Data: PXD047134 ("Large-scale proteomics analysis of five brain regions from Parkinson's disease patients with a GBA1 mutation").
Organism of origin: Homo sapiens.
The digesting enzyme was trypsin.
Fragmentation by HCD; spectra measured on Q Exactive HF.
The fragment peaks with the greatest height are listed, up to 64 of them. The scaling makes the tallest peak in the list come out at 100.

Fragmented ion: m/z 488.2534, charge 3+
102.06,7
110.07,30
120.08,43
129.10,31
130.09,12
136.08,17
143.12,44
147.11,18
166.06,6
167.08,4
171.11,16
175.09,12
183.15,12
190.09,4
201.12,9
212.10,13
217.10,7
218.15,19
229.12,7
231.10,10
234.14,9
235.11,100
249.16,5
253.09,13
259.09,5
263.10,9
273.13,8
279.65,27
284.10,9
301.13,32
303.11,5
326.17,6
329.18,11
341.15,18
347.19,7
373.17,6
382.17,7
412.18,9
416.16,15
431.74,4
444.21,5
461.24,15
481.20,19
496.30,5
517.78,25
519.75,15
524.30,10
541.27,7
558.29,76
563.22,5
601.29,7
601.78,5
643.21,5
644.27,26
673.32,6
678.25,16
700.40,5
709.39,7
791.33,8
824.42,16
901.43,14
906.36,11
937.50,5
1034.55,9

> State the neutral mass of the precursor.
1461.738 Da, which is the difference m/z − 1.00728 multiplied by 3.

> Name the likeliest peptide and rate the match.
AVEEPLN[Deamidated]AFKESK (99%)

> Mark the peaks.
102.06  E immonium
120.08  F immonium
129.10  y1-H2O
130.09  y1-NH3
143.12  a2
147.11  y1
171.11  b2
234.14  y2
326.17  internal-PLN[Deamidated]
517.78  y9++
709.39  y6
824.42  y7
937.50  y8
1034.55  y9

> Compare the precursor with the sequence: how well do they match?
With a calculated m/z of 488.2523, the error comes to +2.2 ppm.